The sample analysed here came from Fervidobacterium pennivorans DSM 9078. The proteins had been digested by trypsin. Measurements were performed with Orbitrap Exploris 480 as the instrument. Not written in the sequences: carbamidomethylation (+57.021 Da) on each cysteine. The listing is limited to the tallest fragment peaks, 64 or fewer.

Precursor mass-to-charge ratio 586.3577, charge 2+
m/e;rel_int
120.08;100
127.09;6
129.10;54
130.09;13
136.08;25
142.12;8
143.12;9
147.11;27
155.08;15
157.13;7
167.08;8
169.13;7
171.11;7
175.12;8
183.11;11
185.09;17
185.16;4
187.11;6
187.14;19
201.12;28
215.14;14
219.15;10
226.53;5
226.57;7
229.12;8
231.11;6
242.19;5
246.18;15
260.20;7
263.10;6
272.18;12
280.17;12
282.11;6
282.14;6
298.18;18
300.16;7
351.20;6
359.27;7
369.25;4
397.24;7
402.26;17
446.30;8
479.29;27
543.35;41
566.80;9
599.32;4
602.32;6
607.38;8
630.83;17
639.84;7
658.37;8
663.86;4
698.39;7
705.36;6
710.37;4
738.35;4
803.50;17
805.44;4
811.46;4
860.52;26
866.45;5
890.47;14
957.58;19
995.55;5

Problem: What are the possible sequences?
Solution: LTPGPVTFVLK
Probability: 99%

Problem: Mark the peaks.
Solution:
120.08  immonium F
129.10  y1-H2O
130.09  y1-NH3
147.11  y1
187.14  a2
215.14  b2
242.19  y2-H2O
260.20  y2
280.17  int PVT-H2O
298.18  int PVT
351.20  b4-H2O
359.27  y3
402.26  y7++
479.29  y9++
599.32  int PGPVTF
607.38  y5
803.50  y7
860.52  y8
957.58  y9

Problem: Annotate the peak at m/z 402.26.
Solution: The peak at m/z 402.26 belongs to y7++, i.e. the last 7 residues (PVTFVLK), charge 2+.

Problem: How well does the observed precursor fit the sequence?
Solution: The computed m/z is 586.3579; the error is therefore -0.3 ppm.

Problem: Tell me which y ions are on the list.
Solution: y1, y2, y3, y5, y7, y8 and y9.

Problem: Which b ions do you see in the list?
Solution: b2.